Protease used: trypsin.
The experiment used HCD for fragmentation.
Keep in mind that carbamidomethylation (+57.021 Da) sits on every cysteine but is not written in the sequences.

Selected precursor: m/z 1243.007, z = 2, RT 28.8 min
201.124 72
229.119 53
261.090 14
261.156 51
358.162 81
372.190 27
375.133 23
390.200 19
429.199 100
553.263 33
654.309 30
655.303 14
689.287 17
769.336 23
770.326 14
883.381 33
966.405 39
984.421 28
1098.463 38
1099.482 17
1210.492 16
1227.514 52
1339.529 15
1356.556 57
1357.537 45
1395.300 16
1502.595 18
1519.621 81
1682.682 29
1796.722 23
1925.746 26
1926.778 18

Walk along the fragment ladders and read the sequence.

Precursor (2+) at m/z 1243.007: neutral mass 2483.999 Da.

y series, C-terminal residue first, counted from water plus a proton (19.018):
y2 261.156: +242.138 = a mass that would fit E + L/I, or K + N
y3 390.200: +129.044 = E
y4 553.263: +163.063 = Y
y5 654.309: +101.046 = T
y6 769.336: +115.027 = D
y7 883.381: +114.045 = N
y8 984.421: +101.040 = T
y9 1098.463: +114.042 = N
y10 1227.514: +129.051 = E
y11 1356.556: +129.042 = E
y12 1519.621: +163.065 = Y
y13 1682.682: +163.061 = Y
y14 1796.722: +114.040 = N
How far from the last y ion to MH+? 688.28 = a stretch of undetermined residues

b series, read from the N-terminus, beginning at a proton (1.007):
b2 229.119: +228.112 = a mass that would fit D + L/I, or E + V, or M + P
b3 358.162: +129.043 = E
b4 429.199: +71.037 = A
b6 689.287: +260.088 = a mass that would fit E + M

From these steps alone: [gap 228.112]EA[gap 260.088]NYYEENTNDTYE[gap 242.138].

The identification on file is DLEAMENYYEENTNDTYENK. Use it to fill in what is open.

DL weighs 228.111, for the gap of 228.112.
ME weighs 260.083, for the gap of 260.088.
NK weighs 242.138, for the gap of 242.138.
Whole peptide: calculated 2483.991 Da, measured 2483.999.

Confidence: 99%
Annotation: y2 (261.156), y3 (390.200), y4 (553.263), y5 (654.309), y6 (769.336), y7 (883.381), y8 (984.421), y9 (1098.463), y10 (1227.514), y11 (1356.556), y12 (1519.621), y13 (1682.682), y14 (1796.722), b2 (229.119), b3 (358.162), b4 (429.199), b6 (689.287), y3-18 (372.190), y10-17 (1210.492), y11-17 (1339.529), y12-17 (1502.595), a2 (201.124), ME internal (261.090), MEN internal (375.133)